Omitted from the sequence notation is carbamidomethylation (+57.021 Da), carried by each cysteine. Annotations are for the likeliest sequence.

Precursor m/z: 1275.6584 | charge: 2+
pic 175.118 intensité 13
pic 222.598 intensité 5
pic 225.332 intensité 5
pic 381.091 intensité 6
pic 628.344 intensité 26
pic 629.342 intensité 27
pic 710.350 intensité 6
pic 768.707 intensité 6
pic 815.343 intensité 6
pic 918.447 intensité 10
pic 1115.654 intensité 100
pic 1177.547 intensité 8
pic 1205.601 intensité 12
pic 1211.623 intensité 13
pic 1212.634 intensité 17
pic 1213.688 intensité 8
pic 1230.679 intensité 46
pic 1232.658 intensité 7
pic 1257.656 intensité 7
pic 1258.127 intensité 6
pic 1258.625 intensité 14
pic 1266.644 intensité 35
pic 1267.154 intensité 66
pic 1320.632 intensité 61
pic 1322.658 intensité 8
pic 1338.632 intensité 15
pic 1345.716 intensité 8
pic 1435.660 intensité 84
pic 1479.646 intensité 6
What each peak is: y1 (175.118), y10 (1115.654), b11 (1205.601), y11 (1230.679), p-H2O²⁺ (1266.644), p-NH3²⁺ (1267.154), b12 (1320.632), y12 (1345.716), b13 (1435.660)
Suggested sequence: KMNLGVGAYRDDN[+0.9840]GKPYVLPSVR
P(correct): 60%
Observed mass: 2549.302 Da

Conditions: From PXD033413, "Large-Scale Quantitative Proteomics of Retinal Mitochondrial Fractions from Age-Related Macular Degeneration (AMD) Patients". Sample organism: Homo sapiens. Sample conditions: material: retinal pigment epithelium, organelle-enriched fraction; clinical group: no AMD (Minnesota Grading System stage 1). Peptides were produced with trypsin as the protease. Source instrument: Orbitrap Fusion Lumos.